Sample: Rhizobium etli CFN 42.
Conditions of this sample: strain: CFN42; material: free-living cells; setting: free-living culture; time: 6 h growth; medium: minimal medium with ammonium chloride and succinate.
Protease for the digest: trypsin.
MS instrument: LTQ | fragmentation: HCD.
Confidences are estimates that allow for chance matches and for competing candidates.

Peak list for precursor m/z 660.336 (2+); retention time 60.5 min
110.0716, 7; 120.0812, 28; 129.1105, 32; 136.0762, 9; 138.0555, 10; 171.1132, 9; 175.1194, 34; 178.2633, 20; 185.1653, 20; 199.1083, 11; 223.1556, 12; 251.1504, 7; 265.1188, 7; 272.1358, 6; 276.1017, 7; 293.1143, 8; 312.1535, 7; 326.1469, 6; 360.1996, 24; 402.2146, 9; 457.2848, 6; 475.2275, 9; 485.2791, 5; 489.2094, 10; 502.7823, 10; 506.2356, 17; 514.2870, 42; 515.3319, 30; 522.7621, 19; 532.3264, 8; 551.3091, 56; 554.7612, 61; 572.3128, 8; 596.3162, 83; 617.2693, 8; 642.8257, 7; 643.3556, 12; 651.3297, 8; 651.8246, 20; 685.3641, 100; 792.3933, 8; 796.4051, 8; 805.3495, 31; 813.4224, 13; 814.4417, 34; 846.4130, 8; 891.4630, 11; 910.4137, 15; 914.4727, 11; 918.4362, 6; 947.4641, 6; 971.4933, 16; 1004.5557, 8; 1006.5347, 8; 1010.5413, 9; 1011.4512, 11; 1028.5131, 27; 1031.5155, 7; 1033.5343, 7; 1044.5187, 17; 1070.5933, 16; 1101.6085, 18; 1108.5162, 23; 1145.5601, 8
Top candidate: YEGRPSDILNR
Match probability: 0.90
Modified residues: none
Calculated monoisotopic mass: 1318.6630 Da
Cleavages seen: 6 of 10
Species: Rhizobium etli
Precursor neutral mass: 1318.657 Da
Peak annotations: 136.0762: immonium Y, 175.1194: y1, 265.1188: a2, 272.1358: y2-NH3, 293.1143: b2, 489.2094: b4-NH3, 506.2356: b4, 514.2870: y9++, 515.3319: y4, 651.3297: prec-H2O++, 651.8246: prec-NH3++, 805.3495: b7, 814.4417: y7, 918.4362: b8, 1010.5413: y9-NH3, 1031.5155: b9, 1145.5601: b10